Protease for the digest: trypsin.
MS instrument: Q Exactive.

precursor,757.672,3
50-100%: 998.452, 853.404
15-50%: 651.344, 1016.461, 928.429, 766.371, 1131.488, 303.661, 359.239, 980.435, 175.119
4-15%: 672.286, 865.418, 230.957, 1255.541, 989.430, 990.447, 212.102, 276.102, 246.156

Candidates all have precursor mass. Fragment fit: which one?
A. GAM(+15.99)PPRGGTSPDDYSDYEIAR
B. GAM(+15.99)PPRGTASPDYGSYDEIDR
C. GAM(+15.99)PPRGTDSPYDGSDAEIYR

A - GAM(+15.99)PPRGGTSPDDYSDYEIAR. b and y ions with a match: 13 for A, 3 for B and 6 for C.

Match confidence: 99%
Peak labels: 175.119 = y(1) | 246.156 = y(2) | 359.239 = y(3) | 651.344 = y(5) | 766.371 = y(6) | 853.404 = y(7) | 1016.461 = y(8) | 1131.488 = y(9) | 672.286 = y(11)(2+) | 998.452 = y(18)(2+) | 276.102 = b(3) | 928.429 = b(10) | 1255.541 = b(13) | 212.102 = b(3)-CH4SO